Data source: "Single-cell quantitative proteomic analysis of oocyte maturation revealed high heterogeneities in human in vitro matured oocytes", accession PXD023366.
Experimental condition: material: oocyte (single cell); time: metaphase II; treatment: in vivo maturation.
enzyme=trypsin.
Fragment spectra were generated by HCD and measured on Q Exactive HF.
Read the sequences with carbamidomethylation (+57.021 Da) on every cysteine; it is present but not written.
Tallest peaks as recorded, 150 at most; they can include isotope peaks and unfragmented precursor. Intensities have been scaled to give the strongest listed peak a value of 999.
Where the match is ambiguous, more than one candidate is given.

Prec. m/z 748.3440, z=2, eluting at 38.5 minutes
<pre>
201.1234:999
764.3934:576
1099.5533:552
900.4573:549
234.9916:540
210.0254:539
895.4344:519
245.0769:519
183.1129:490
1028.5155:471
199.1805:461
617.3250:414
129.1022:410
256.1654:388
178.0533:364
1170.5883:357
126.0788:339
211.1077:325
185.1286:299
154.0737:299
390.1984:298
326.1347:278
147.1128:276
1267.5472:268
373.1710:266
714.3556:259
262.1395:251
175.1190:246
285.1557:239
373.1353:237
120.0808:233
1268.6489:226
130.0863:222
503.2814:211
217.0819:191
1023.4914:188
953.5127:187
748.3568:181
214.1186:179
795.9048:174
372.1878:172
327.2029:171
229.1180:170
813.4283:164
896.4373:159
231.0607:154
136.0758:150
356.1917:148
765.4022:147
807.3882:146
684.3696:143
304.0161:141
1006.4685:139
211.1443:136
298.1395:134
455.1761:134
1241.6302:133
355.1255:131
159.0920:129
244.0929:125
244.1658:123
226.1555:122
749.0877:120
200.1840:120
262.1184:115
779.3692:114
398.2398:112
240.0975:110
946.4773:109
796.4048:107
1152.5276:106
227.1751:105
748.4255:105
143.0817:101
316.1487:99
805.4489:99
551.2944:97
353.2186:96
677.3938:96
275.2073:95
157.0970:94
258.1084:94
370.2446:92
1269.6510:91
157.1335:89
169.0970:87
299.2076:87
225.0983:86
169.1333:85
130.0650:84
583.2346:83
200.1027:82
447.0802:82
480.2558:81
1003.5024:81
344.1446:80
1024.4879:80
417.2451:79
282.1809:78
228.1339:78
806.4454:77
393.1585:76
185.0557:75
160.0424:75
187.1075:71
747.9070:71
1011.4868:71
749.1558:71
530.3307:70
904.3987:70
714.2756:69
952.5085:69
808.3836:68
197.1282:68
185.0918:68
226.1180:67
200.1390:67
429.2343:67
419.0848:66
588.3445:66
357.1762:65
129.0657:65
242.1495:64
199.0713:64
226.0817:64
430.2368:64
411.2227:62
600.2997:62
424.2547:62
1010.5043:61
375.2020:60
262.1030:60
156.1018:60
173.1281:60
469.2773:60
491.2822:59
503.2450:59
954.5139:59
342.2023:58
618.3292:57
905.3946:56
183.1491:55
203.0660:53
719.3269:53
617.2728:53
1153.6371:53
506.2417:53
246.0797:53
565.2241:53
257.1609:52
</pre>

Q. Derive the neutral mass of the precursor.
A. The calculation (m/z − 1.00728) × 2 returns 1494.673 Da.

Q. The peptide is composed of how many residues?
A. Residues: 12.

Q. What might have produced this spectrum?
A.
1) EVDEQMFNIQDK (prob. 99%)

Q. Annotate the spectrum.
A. 147.1128 y1 +K | 262.1395 y2 +D | 390.1984 y3 +Q | 503.2814 y4 +I | 617.3250 y5 +N | 764.3934 y6 +F | 895.4344 y7 +M | 1023.4914 y8 +Q | 1152.5276 y9 +E | 229.1180 b2 +EV | 344.1446 b3 +D | 129.1022 y1-H2O | 130.0863 y1-NH3 | 372.1878 y3-H2O | 373.1710 y3-NH3 | 600.2997 y5-NH3 | 1006.4685 y8-NH3 | 503.2450 y8-H2O^2 | 211.1077 b2-H2O | 326.1347 b3-H2O | 455.1761 b4-H2O | 583.2346 b5-H2O | 714.2756 b6-H2O | 201.1234 a2 | 316.1487 a3 | 355.1255 int(DEQ-H2O) | 356.1917 int(NIQ) | 357.1762 int(IQD) | 373.1353 int(DEQ) | 375.2020 int(FNI) | 393.1585 int(MFN) | 506.2417 int(MFNI) | 120.0808 Imm-F | 618.3292 y5 13C | 765.4022 y6 13C | 896.4373 y7 13C | 1024.4879 y8 13C

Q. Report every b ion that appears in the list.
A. b2 and b3.

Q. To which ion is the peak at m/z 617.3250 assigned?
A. The identity of the m/z 617.3250 peak is y5: the last 5 residues (NIQDK), charge 1+.